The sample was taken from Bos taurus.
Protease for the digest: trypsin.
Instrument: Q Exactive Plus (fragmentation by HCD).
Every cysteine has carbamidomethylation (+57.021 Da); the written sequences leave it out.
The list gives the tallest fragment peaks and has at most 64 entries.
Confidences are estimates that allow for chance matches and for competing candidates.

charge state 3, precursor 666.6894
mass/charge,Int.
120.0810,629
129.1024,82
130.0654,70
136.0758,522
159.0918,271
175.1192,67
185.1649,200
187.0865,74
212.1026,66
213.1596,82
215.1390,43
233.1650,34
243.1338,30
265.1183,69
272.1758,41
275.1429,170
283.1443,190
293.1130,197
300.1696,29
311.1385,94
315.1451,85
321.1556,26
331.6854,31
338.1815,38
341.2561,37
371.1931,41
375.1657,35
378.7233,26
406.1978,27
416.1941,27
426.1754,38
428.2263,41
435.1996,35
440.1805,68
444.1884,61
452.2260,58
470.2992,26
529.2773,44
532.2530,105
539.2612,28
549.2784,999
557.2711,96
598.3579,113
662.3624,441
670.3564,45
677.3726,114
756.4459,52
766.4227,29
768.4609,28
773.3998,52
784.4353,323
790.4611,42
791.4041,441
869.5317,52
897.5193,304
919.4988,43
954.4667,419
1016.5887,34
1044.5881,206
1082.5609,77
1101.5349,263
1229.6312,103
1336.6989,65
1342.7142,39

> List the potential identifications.
1. KVLEGAWIFYELPNYR, probability 0.99

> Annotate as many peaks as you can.
120.0810: imm(F) | 136.0758: imm(Y) | 159.0918: imm(W) | 175.1192: y1 | 185.1649: internal VL-CO | 212.1026: internal PN | 213.1596: internal VL | 215.1390: internal LE-CO | 243.1338: internal LE | 265.1183: internal YE-CO | 272.1758: internal WI-CO | 275.1429: y4^2 | 283.1443: internal FY-CO | 293.1130: internal YE | 300.1696: internal WI | 311.1385: internal FY | 315.1451: internal GAW | 321.1556: y2-NH3 | 331.6854: y5^2 | 338.1815: y2 | 341.2561: b3 | 371.1931: internal LEGA | 375.1657: internal PNY | 406.1978: internal YEL | 428.2263: internal GAWI | 435.1996: y3-NH3 | 440.1805: internal FYE | 444.1884: internal EGAW | 452.2260: y3 | 470.2992: b4 | 532.2530: y4-NH3 | 549.2784: y4 | 598.3579: b6 | 662.3624: y5 | 756.4459: a7 | 766.4227: b7-H2O | 773.3998: y6-H2O | 784.4353: b7 | 791.4041: y6 | 897.5193: b8 | 954.4667: y7 | 1016.5887: a9 | 1044.5881: b9 | 1101.5349: y8 | 1336.6989: b11